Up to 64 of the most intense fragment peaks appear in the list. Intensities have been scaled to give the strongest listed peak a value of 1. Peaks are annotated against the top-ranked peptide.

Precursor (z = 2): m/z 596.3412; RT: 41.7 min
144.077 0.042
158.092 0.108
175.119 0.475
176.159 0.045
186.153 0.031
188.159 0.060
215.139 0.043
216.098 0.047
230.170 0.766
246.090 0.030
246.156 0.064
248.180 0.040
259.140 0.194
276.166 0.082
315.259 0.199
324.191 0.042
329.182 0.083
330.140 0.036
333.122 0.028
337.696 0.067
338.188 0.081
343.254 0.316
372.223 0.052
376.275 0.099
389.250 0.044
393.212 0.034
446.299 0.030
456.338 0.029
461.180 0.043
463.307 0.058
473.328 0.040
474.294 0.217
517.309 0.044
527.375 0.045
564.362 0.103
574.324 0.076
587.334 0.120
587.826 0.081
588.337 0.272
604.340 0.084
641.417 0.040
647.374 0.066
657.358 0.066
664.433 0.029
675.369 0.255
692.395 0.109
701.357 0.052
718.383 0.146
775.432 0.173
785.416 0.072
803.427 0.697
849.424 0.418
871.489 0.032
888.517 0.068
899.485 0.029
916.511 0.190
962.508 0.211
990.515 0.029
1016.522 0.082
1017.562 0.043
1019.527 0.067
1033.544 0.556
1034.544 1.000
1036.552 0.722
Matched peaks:
y1	175.119
y2	276.166
y3	389.250
y4	517.309
y5	604.340
y6	718.383
y7	849.424
b1	343.254
b2	474.294
b3	588.337
b4	675.369
b5	803.427
b6	916.511
b7	1017.562
y1-17	158.092
y2-17	259.140
y3-17	372.223
y6-17	701.357
b4-18	657.358
b5-18	785.416
b6-17	899.485
a1	315.259
a2	446.299
a4	647.374
a5	775.432
a6	888.517
precursor-18^2	587.334
precursor-17^2	587.826
internal IT	215.139
internal SQ	216.098
internal MN	246.090
internal SQI	329.182
internal NSQ	330.140
internal MNS	333.122
internal MNSQ	461.180
cleaved tag	230.170
Best match: [TMT6plex]-LMNSQITR
Estimated confidence: 99%
PTMs: a TMT 6/10/11-plex tag on the N-terminus; Formula: C47[13C]4H91N14[15N]O15S; Precursor mass error: +2.9 ppm; Matched intensity: 60%; Bonds covered: 7 of 7; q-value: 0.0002; Protein match: non-specific serine/threonine protein kinase (Pak3, A0A0B4KGS4); Protein positions: 51-58; Species: Drosophila melanogaster; Observed mass: 1190.668 Da

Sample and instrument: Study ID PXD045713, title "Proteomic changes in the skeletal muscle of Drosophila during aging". The biological source of the sample is Drosophila melanogaster. Sample details: run type: fraction series; strain: w1118; material: thorax (skeletal muscle), male; mixed conditions: age 1 week and 8 weeks; fraction: 1. Proteins were subjected to digestion with trypsin. Mass spectrometer Orbitrap Fusion, fragmentation HCD.